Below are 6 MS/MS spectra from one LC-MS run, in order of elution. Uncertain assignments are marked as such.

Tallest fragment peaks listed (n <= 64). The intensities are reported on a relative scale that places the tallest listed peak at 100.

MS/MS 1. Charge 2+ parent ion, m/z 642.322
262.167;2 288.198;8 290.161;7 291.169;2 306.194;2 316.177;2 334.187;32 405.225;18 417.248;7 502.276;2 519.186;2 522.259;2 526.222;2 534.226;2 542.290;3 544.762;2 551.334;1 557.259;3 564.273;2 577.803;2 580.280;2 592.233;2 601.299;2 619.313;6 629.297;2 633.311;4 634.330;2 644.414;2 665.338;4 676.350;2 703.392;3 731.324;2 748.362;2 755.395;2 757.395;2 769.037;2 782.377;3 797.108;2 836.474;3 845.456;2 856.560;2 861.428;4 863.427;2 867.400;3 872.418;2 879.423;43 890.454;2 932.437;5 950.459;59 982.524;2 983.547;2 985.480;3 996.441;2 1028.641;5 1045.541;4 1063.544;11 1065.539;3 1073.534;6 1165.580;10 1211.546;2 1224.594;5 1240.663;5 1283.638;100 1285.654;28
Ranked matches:
* T(-h2o)HLAPYSDELR: 0.85
Mods: dehydration on T1; Protein match: Apolipoprotein A-I (APOA1, P02647); Species: Homo sapiens
Peak labels: [(288.198, "y2"), (306.194, "a3"), (316.177, "b3-H2O"), (334.187, "b3"), (405.225, "b4"), (417.248, "y3"), (502.276, "b5"), (601.299, "y5-H2O"), (619.313, "y5"), (633.311, "parent-H2O++"), (665.338, "b6"), (782.377, "y6"), (867.400, "b8"), (879.423, "y7"), (932.437, "y8-H2O"), (950.459, "y8"), (996.441, "b9"), (1045.541, "y9-H2O"), (1063.544, "y9"), (1283.638, "parent")]

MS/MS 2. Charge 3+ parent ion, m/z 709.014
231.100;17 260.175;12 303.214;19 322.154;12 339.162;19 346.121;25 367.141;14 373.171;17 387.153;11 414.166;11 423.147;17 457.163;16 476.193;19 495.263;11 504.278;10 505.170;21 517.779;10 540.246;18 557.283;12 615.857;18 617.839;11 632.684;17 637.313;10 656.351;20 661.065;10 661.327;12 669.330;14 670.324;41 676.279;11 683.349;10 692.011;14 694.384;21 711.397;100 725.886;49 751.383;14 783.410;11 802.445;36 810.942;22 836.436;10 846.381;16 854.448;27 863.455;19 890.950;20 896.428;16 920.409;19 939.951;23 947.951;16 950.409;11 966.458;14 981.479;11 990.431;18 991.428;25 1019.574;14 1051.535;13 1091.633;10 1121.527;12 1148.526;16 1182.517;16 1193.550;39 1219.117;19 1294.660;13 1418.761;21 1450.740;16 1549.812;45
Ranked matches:
* TENC(cam)AVLSGAAN(deam)GKWFDKR: 0.85
Mods: carbamidomethylation on C4 and deamidation on N12; Protein match: Tetranectin (CLEC3B, P05452); Species: Homo sapiens
Peak labels: [(231.100, "b2"), (303.214, "y2"), (346.121, "int NC(cam)A"), (505.170, "b4"), (669.330, "y12++"), (725.886, "y13++"), (751.383, "y5"), (810.942, "y15++"), (890.950, "y16++"), (947.951, "y17++"), (1051.535, "y8"), (1450.740, "y13"), (1549.812, "y14")]

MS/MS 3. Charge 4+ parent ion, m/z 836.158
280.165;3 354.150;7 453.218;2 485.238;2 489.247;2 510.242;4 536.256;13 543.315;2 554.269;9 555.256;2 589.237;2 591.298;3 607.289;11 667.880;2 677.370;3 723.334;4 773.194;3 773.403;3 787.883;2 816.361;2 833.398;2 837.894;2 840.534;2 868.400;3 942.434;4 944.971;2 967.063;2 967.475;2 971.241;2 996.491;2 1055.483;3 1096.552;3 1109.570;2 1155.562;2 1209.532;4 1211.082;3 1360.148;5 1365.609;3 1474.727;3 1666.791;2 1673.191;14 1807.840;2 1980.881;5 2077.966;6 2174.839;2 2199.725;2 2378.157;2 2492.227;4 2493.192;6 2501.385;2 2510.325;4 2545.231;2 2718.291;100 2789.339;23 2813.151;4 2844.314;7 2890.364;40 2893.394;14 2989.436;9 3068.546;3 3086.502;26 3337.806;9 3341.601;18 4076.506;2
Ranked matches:
* C(pyrocam)LPVTAPENGKIVSSAMEPDREYHFGQAVR: 0.40
Peak labels: [(354.150, "b3"), (453.218, "b4"), (489.247, "y8++"), (536.256, "b5-H2O"), (554.269, "b5"), (607.289, "b6-H2O"), (677.370, "y6"), (833.398, "b8-H2O"), (1096.552, "y19++"), (1474.727, "y12"), (3068.546, "y28-NH3"), (3341.601, "parent")]

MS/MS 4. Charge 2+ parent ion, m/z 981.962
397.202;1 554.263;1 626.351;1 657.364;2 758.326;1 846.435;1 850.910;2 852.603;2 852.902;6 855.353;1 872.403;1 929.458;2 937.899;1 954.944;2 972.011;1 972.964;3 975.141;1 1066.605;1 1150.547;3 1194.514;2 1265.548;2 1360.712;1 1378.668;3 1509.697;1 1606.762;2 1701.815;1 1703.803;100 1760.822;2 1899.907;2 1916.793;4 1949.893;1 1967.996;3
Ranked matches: unidentified

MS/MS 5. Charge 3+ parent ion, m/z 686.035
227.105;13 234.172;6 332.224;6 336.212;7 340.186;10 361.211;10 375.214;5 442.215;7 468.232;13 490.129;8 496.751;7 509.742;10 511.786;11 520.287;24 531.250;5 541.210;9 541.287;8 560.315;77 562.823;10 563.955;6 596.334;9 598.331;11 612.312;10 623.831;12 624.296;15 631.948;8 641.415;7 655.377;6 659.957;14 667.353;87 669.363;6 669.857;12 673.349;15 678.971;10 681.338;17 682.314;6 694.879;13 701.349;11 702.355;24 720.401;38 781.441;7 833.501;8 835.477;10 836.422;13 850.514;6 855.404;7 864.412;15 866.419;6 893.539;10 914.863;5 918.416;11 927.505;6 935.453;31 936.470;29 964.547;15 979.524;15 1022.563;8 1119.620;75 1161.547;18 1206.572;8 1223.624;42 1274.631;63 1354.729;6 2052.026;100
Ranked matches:
* RHPYFYAPELLFFAKR(cit): 0.35
* RHPYFYAPELLFFAKR at M+1: 0.05
Peak labels (top candidate): [(468.232, "b7++"), (669.363, "y5"), (669.857, "y11-NH3++"), (701.349, "b5"), (836.422, "a6"), (864.412, "b6"), (918.416, "b7-NH3"), (935.453, "b7"), (1161.547, "b9"), (1274.631, "b10")]

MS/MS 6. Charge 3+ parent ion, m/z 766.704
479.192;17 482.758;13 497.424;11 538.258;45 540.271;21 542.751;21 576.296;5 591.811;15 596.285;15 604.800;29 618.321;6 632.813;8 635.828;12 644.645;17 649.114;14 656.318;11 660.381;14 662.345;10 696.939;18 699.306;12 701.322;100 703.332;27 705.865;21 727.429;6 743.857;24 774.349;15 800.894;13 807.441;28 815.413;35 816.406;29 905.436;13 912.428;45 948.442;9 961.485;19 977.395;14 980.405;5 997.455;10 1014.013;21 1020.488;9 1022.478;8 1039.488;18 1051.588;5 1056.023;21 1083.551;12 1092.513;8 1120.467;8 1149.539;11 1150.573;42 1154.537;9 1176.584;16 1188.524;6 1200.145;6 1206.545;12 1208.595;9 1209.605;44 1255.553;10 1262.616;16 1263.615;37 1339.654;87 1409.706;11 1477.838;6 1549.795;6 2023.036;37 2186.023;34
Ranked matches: unknown

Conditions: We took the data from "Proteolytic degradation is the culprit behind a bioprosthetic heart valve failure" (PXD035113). The sample is from Homo sapiens. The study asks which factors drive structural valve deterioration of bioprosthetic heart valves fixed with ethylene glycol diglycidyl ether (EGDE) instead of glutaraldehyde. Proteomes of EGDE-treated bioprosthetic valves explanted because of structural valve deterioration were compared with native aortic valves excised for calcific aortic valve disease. The protein sample was treated with trypsin for digestion. The instrument used was maXis.